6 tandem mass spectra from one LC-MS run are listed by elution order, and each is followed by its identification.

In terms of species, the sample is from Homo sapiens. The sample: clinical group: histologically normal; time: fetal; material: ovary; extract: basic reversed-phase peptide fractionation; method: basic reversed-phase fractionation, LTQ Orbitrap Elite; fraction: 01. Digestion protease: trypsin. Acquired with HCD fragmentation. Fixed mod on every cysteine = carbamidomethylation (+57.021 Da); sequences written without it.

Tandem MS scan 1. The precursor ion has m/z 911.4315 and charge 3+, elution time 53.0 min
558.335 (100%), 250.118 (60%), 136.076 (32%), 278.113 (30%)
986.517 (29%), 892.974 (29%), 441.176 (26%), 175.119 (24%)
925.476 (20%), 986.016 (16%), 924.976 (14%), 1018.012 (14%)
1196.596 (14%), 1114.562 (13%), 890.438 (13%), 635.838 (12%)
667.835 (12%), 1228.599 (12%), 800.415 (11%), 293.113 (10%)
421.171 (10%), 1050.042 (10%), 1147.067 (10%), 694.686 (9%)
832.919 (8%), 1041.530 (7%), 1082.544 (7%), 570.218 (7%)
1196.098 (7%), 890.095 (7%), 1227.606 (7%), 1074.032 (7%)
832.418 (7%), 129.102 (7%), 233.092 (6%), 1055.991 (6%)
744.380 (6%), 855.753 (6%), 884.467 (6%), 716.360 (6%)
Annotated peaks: 558.335 [y5]; 250.118 [a2]; 136.076 [immonium Y]; 278.113 [b2]; 986.517 [y17-CH4SO++ 13C]; 892.974 [y16-CH4SO++]; 441.176 [b3]; 175.119 [y1]; 925.476 [y16++ 13C]; 986.016 [y17-CH4SO++]; 924.976 [y16++]; 1018.012 [y17++]; 635.838 [y11-CH4SO++]; 667.835 [y11++]; 800.415 [y14-CH4SO++]; 293.113 [int(YE)]; 421.171 [int(YEQ)]; 832.919 [y14++ 13C]; 570.218 [b4]; 832.418 [y14++]
Suggested sequence: NYYEQWGKLTDCVVM[Oxidation]RDPASKR
Reliability: very likely, 90%
Precursor mass error: -4.4 ppm
Explained intensity: 74%
Neutral mass: 2731.273 Da
Residues whose order the peaks leave open: N1-Y2, G7-K8, L9-D11, C12-D17, P18-K21

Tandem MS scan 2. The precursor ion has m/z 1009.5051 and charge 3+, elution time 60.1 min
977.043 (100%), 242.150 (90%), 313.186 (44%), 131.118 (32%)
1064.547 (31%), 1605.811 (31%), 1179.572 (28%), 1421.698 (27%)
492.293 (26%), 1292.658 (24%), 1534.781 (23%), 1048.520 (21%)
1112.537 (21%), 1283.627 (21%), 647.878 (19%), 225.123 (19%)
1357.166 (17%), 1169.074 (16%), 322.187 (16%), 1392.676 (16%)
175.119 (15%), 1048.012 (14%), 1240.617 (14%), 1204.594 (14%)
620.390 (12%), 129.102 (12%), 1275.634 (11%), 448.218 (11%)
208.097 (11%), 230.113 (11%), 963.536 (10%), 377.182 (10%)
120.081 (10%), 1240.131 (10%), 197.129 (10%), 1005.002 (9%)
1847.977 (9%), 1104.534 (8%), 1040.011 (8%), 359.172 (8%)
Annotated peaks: 242.150 [b2]; 313.186 [b3]; 1064.547 [y9]; 1605.811 [y14]; 1179.572 [y10]; 1421.698 [y12]; 492.293 [y4]; 1292.658 [y11]; 1534.781 [y13]; 1048.520 [y18++ 13C]; 1112.537 [y19++]; 1283.627 [y23++]; 225.123 [b2-NH3]; 1357.166 [y24++]; 1169.074 [y20++]; 322.187 [y2]; 1392.676 [y25++]; 175.119 [y1]; 1048.012 [y18++]; 1204.594 [y21++]; 620.390 [y5]; 1275.634 [y11-NH3]; 230.113 [int(SAA)]; 377.182 [int(AFSA)]; 120.081 [immonium F]
Suggested sequence: LQAFSAAIESCNKALELDSNNEKGLFR at M+1
Reliability: very likely, 90%
Explained intensity: 68%
Neutral mass: 3025.493 Da (M+1 peak)
Residues whose order the peaks leave open: L1-Q2, S5-A6, S10-K13, S19-E22, G24-L25

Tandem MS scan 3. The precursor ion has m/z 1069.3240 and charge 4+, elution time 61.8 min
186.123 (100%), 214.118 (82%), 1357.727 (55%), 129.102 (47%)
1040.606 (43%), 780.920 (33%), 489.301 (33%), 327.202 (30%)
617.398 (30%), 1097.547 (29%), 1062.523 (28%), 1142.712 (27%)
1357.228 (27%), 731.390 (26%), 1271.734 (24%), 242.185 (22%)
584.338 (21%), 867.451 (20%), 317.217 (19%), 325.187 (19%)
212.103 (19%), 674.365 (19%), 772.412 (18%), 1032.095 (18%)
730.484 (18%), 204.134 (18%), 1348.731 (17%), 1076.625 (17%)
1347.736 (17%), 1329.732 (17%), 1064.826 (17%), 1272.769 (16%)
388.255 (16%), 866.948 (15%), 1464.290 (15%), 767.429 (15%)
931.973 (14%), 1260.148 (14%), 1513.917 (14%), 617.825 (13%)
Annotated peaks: 186.123 [a2]; 214.118 [b2]; 1357.727 [y26++ 13C]; 129.102 [y1-H2O]; 1040.606 [y19++]; 780.920 [b14++]; 489.301 [y5]; 327.202 [b3]; 617.398 [y6]; 1097.547 [b21++]; 1142.712 [y11]; 1357.228 [y26++]; 731.390 [b13++]; 242.185 [int(IK)]; 584.338 [b5]; 867.451 [b16++ 13C]; 317.217 [y3]; 325.187 [int(PNI)]; 212.103 [int(PN)]; 674.365 [b12++]; 772.412 [b14-NH3++]; 1032.095 [y19-NH3++]; 730.484 [y7]; 204.134 [y2]; 1348.731 [b12 13C]; 1347.736 [b12]; 1329.732 [b12-H2O]; 1064.826 [precursor-NH3++++]; 388.255 [y4]; 866.948 [b16++]; 1513.917 [y14]
Suggested sequence: NVIKEKYGKDATNVGDEGGFAPNILENKEGLELLKTAIGK at M+1
Reliability: very likely, 90%
Explained intensity: 85%
Neutral mass: 4273.267 Da (M+1 peak)
Residues whose order the peaks leave open: N1-V2, K4-E5, K6-T12, G15-D16, E17-A21, P22-E26, N27-E29, G30-L33, G39-K40

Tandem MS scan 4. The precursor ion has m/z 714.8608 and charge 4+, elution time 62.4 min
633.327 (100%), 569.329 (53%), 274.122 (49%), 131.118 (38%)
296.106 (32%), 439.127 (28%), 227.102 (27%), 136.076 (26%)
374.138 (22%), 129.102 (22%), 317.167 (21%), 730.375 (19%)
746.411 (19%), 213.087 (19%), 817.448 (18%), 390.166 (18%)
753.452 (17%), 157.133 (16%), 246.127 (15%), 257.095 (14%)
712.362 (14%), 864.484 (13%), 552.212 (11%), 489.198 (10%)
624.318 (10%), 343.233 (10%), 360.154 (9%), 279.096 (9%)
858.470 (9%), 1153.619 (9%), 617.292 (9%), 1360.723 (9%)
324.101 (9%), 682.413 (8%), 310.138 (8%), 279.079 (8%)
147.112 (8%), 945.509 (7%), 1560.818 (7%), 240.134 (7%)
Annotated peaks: 633.327 [y5]; 569.329 [y5-CH4SO]; 274.122 [b2]; 439.127 [int(CYD)]; 136.076 [immonium Y]; 374.138 [int(PEM[Oxidation])]; 129.102 [y1-H2O]; 317.167 [y5++]; 730.375 [int(PDFEKL)]; 746.411 [y6]; 817.448 [y7]; 390.166 [int(PEY)]; 753.452 [y7-CH4SO]; 246.127 [a2]; 552.212 [b4]; 489.198 [int(PDFE)]; 343.233 [y3-CH4SO]; 360.154 [int(PDF)]; 617.292 [int(PDFEK)]; 682.413 [y6-CH4SO]; 147.112 [y1]; 945.509 [y8]
Suggested sequence: LCYDPDFEKLKPEYLQALPEM[Oxidation]LK
Reliability: very likely, 90%
Precursor mass error: +0.5 ppm
Explained intensity: 66%
Neutral mass: 2855.414 Da
Residues whose order the peaks leave open: L1-C2, Y3-D4, P5-L15, P19-L22

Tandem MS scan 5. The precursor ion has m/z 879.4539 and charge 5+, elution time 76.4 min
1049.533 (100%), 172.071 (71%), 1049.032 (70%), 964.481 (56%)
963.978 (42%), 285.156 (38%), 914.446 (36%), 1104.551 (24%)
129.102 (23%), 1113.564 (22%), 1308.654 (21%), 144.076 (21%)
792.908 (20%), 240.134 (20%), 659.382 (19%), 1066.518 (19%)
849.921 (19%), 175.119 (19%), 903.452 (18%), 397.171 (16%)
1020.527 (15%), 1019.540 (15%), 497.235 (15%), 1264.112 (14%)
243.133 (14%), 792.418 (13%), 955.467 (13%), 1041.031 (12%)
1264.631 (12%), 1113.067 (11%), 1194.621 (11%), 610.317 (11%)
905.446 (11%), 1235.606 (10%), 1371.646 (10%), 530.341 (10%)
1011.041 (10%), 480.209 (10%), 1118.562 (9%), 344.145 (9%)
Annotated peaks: 1049.533 [y17++ 13C]; 172.071 [b1]; 1049.032 [y17++]; 964.481 [y15++ 13C]; 963.978 [y15++]; 285.156 [b2]; 914.446 [y14++]; 1104.551 [y18-NH3++]; 1113.564 [y18++ 13C]; 1308.654 [y10]; 144.076 [a1]; 659.382 [y5]; 1066.518 [y8]; 849.921 [y13++]; 175.119 [y1]; 903.452 [y7]; 397.171 [b3-NH3]; 1020.527 [y16++]; 1019.540 [b18++]; 497.235 [b4-H2O]; 1264.112 [y21++]; 243.133 [int(LE)]; 792.418 [y12++]; 955.467 [y15-NH3++]; 1113.067 [y18++]; 1194.621 [y9]; 610.317 [b5-H2O]; 905.446 [y14-H2O++]; 1235.606 [y20++]; 530.341 [y4]; 1011.041 [b18-NH3++]; 344.145 [int(VED)]
Suggested sequence: [Carbamyl]-QLETLGQEKLKLEAELGNMQGLVEDFKNKYEDEINKR
Reliability: near certain, 99%
Precursor mass error: +1.4 ppm
Explained intensity: 87%
Neutral mass: 4392.233 Da
Residues whose order the peaks leave open: E3-L16, F26-K27, E31-D32, I34-K36

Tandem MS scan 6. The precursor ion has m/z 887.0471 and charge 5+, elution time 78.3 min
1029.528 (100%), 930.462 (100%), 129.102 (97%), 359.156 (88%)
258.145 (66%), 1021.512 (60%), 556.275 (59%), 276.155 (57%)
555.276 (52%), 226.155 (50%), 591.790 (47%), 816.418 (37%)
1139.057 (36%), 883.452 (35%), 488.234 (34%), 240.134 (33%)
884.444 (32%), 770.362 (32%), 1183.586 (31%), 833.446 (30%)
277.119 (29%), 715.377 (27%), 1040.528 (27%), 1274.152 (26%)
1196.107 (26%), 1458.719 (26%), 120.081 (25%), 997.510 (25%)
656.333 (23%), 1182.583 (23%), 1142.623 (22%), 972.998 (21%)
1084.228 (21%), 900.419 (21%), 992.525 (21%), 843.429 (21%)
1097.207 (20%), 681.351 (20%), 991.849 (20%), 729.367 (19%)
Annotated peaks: 1029.528 [y9]; 930.462 [y8]; 129.102 [y1-H2O]; 359.156 [b3]; 258.145 [y2-H2O]; 1021.512 [y18++]; 556.275 [b10++]; 276.155 [y2]; 555.276 [b5]; 226.155 [int(PK)]; 591.790 [b11++]; 816.418 [y7]; 1139.057 [b20++]; 883.452 [b8]; 488.234 [y4]; 770.362 [b7]; 1183.586 [y31+++]; 277.119 [int(FE)]; 715.377 [y6]; 120.081 [immonium F]; 997.510 [b9]; 656.333 [b6]; 1182.583 [b11]; 1142.623 [y10]; 972.998 [y17++]; 900.419 [y16-NH3++]; 843.429 [y15++]; 1097.207 [b29+++]; 681.351 [y18+++]; 991.849 [y26+++]; 729.367 [y13++]
Suggested sequence: KDDPVTNLNNAFEVAEKYLDIPKMLDAEDIVNTARPDEK
Reliability: near certain, 99%
Precursor mass error: +0.9 ppm
Explained intensity: 84%
Neutral mass: 4430.199 Da
Residues whose order the peaks leave open: K1-D3, P4-V5, F12-E13, V14-D20, K23-M24, L25-D26, A27-D29, A34-R35, P36-D37, E38-K39